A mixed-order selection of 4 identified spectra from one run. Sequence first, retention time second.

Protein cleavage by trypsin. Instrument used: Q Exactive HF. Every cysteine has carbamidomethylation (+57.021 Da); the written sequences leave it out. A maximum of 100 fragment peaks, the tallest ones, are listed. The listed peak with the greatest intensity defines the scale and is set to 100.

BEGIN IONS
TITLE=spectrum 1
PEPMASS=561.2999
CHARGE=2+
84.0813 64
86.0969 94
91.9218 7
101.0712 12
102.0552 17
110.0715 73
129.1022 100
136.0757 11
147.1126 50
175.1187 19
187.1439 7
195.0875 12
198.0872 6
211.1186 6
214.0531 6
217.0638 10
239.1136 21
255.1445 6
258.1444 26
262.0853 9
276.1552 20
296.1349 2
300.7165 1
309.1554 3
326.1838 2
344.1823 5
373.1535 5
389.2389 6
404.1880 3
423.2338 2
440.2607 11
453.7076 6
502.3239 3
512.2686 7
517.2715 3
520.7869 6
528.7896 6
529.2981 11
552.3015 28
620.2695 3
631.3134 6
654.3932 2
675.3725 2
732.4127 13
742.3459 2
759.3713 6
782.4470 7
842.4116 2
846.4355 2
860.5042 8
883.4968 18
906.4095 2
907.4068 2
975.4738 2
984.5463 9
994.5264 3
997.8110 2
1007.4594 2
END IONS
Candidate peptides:
- M(+15.99)NKTELIEK, 0.99
Identified fragments:
ion	m/z
immonium K-NH3	84.08
immonium L/I	86.10
immonium E	102.06
y1-H2O	129.10
y1	147.11
b2-CH4SO	198.09
y2-H2O	258.14
b2	262.09
y2	276.16
b3-CH4SO	326.18
TEL internal	344.18
b3-NH3	373.15
y3	389.24
y4	502.32
prec-CH4SO++	529.30
b5	620.27
y6	732.41
b7	846.44
y7	860.50
b8	975.47
Likely also present: ITM(+15.99)QNLNDR (2+, m/z 560.78): y1 175.12, y3 404.19, y4 517.27, y5 631.31, y6 759.37, y7 906.41, y8 1007.46
tR = 13.3 min

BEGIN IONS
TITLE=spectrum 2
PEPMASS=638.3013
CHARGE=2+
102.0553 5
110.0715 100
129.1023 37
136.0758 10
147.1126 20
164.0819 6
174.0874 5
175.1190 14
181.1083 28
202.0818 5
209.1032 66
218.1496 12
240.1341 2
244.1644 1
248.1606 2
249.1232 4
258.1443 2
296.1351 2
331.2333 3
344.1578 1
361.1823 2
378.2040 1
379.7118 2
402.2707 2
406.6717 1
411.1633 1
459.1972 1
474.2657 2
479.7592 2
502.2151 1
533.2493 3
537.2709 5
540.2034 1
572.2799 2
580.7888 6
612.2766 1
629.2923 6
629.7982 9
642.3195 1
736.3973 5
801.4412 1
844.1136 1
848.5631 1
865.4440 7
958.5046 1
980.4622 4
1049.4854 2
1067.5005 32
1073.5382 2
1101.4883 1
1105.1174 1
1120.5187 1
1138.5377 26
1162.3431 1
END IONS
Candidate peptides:
- HASDEVYLGER, 0.99
Identified fragments:
ion	m/z
immonium E	102.06
immonium H	110.07
immonium Y	136.08
y1	175.12
a2	181.11
b2	209.10
b3	296.14
y3-NH3	344.16
y3	361.18
b4	411.16
y4	474.27
b5	540.20
prec-H2O++	629.29
prec-H2O++ isotope	629.80
y6	736.40
y7	865.44
y8	980.46
y9-H2O	1049.49
y9	1067.50
b10	1101.49
y10-H2O	1120.52
y10	1138.54
tR = 18.8 min

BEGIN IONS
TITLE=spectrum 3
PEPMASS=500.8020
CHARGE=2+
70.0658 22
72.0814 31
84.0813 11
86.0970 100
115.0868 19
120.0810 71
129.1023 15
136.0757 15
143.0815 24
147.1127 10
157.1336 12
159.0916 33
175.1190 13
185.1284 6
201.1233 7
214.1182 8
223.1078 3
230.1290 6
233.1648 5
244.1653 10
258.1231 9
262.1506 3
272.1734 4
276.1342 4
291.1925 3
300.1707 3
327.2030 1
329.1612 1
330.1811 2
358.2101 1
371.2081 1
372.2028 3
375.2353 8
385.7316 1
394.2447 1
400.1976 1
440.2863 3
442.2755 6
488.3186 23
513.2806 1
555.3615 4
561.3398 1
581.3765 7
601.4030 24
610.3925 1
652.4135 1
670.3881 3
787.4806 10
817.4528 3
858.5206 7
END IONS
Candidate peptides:
- AAAWILLSR, 0.99
Identified fragments:
ion	m/z
immonium L/I	86.10
a2	115.09
b2	143.08
immonium W	159.09
y1	175.12
LS internal	201.12
b3	214.12
AW-CO internal	230.13
AW internal	258.12
y2	262.15
WI-CO internal	272.17
WI internal	300.17
AAW internal	329.16
y3-NH3	358.21
AWI internal	371.21
a4	372.20
y3	375.24
y6-NH3++	385.73
y6++	394.24
b4	400.20
y4	488.32
b5	513.28
y5	601.40
y6	787.48
y7	858.52
tR = 55.7 min

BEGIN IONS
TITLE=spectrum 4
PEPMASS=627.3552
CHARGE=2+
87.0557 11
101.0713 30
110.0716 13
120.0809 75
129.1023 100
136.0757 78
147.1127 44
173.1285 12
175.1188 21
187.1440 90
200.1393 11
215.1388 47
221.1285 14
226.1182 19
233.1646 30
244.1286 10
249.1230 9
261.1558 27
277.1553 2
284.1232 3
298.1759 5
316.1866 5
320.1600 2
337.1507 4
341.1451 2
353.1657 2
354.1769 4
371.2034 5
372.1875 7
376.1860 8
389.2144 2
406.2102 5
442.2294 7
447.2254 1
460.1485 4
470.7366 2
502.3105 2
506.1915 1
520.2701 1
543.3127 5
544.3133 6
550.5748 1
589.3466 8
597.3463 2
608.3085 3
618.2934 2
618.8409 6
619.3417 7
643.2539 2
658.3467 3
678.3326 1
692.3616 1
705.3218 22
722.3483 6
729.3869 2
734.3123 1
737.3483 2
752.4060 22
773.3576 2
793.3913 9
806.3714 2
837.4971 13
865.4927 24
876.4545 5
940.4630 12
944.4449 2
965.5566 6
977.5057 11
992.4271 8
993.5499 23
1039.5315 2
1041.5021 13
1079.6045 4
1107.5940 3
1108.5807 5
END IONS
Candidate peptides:
- RVVFSYLQNK, 0.99
Identified fragments:
ion	m/z
immonium N	87.06
immonium Q	101.07
immonium F	120.08
y1-H2O	129.10
immonium Y	136.08
y1	147.11
y2-NH3	244.13
y2	261.16
y3-H2O	371.20
y3-NH3	372.19
y3	389.21
b4	502.31
b5	589.35
prec-NH3++	618.84
prec-NH3++ isotope	619.34
b6	752.41
a7	837.50
b7	865.49
a8	965.56
b8	993.55
a9	1079.60
b9	1107.59
tR = 28.3 min